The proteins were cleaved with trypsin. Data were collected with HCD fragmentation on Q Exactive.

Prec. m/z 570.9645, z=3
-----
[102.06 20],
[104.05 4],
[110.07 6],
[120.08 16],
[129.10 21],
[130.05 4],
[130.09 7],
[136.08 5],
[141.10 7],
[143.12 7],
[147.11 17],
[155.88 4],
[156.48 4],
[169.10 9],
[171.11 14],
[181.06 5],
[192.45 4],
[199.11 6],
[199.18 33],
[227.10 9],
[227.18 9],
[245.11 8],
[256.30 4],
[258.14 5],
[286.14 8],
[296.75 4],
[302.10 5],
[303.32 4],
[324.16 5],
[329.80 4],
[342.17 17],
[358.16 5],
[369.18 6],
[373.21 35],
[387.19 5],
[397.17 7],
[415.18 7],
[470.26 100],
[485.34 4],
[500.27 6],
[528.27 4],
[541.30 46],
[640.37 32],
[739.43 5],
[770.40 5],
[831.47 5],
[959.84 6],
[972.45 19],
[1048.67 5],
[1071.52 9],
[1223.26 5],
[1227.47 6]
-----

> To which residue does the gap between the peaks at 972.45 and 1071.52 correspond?
The residue matching the gap of 99.07 is valine (V), residue mass 99.07.

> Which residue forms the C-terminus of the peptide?
Lysine, written K.

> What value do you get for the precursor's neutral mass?
First m/z − 1.00728, then × 3: 1709.872 Da.

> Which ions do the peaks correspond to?
470.26 y4+, 541.30 y5+, 373.21 y3+, 199.18 a2+, 640.37 y6+, 129.10 y1-H2O+, 102.06 immonium E, 972.45 b9+, 147.11 y1+, 171.11 int. GL, 169.10 int. AP, 227.10 int. PE, 227.18 b2+, 1071.52 b10+, 286.14 int. DGL, 130.09 y1-NH3+, 415.18 int. LEDG, 141.10 int. AP-CO, 143.12 int. GL-CO, 199.11 int. PE-CO, 500.27 a5+, 324.16 int. PPE, 258.14 y2-H2O+, 358.16 int. LED, 739.43 y7+, 770.40 b7+, 302.10 int. EDG, 387.19 int. GLES, 528.27 b5+

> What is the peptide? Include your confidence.
LLEDGLESDVVAPPEK
Estimated confidence: 99%
Alternatives: n/a

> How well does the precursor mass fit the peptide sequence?
Error -0.4 ppm vs. calculated m/z 570.9647.